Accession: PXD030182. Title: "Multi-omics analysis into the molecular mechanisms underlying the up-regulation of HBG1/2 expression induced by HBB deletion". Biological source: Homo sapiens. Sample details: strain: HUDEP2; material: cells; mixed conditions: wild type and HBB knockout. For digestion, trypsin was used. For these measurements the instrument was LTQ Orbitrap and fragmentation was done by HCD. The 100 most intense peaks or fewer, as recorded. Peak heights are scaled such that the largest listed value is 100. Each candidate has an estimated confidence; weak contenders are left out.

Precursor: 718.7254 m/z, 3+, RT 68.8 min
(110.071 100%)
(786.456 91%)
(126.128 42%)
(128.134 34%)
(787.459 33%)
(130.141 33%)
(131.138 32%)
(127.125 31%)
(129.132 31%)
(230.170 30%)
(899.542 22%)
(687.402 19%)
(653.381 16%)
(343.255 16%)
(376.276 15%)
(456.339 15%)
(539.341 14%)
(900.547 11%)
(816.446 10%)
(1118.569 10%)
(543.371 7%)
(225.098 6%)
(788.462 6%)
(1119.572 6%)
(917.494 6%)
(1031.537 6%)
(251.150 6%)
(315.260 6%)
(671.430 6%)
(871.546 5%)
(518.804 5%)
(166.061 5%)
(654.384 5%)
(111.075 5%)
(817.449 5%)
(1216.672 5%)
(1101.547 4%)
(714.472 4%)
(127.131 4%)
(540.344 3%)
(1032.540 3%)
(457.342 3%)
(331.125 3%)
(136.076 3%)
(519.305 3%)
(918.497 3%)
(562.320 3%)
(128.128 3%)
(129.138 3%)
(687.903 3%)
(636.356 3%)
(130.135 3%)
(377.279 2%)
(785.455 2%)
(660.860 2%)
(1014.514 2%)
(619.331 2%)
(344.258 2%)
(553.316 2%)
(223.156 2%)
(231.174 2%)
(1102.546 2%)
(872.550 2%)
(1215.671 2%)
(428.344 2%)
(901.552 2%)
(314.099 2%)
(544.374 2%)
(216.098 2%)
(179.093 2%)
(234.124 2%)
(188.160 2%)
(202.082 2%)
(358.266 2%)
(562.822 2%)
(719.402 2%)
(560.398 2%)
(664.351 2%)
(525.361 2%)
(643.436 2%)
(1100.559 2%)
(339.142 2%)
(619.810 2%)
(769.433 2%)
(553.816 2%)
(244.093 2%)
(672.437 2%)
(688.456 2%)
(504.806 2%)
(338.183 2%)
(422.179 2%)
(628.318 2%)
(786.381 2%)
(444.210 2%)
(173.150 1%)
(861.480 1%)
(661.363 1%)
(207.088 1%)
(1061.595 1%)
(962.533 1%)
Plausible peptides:
* [TMT6plex]-LISQDIHSNTYNYK[TMT6plex] (confidence 99%)
Modified residues: a TMT 6/10/11-plex tag on the N-terminus and a TMT 6/10/11-plex tag on K14
Chemical formula: C91[13C]8H154N22[15N]2O29
Precursor error: +1.0 ppm
Share of listed intensity explained: 92%
Cleavages seen: 13 of 13
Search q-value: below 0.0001
Source protein: 60S ribosomal export protein NMD3 (NMD3, Q96D46)
Measured neutral mass: 2153.154 Da
Interpreted peaks:
376.276 → y1 +K[TMT6plex]
539.341 → y2 +Y
653.381 → y3 +N
816.446 → y4 +Y
917.494 → y5 +T
1031.537 → y6 +N
1118.569 → y7 +S
628.318 → y8^2 +H
343.255 → b1 +[TMT6plex]-L
456.339 → b2 +I
543.371 → b3 +S
671.430 → b4 +Q
786.456 → b5 +D
899.542 → b6 +I
518.804 → b7^2 +H
562.320 → b8^2 +S
358.266 → y1-H2O
636.356 → y3-NH3
1014.514 → y6-NH3
1100.559 → y7-H2O
1101.547 → y7-NH3
619.810 → y8-NH3^2
525.361 → b3-H2O
769.433 → b5-NH3
553.316 → b8-H2O^2
660.860 → b10-H2O^2
315.260 → a1
428.344 → a2
643.436 → a4
871.546 → a6
202.082 → int(SN)
207.088 → int(HS-H2O)
216.098 → int(SQ)
223.156 → int(IH-CO)
225.098 → int(HS)
244.093 → int(QD)
251.150 → int(IH)
331.125 → int(SQD)
338.183 → int(IHS)
339.142 → int(HSN)
444.210 → int(ISQD)
110.071 → imm H
136.076 → imm Y
230.170 → intact tag
126.128 → reporter
127.125 → reporter
127.131 → reporter
128.128 → reporter
128.134 → reporter
129.132 → reporter
129.138 → reporter
130.135 → reporter
130.141 → reporter
131.138 → reporter
111.075 → imm H 13C
231.174 → intact tag 13C
344.258 → b1 13C
377.279 → y1 13C
457.342 → b2 13C
519.305 → b7^2 13C
540.344 → y2 13C
544.374 → b3 13C
553.816 → b8-H2O^2 13C
562.822 → b8^2 13C
654.384 → y3 13C
661.363 → b10-H2O^2 13C
672.437 → b4 13C
787.459 → b5 13C
788.462 → b5 13C2
817.449 → y4 13C
872.550 → a6 13C
900.547 → b6 13C
901.552 → b6 13C2
918.497 → y5 13C
1032.540 → y6 13C
1102.546 → y7-NH3 13C
1119.572 → y7 13C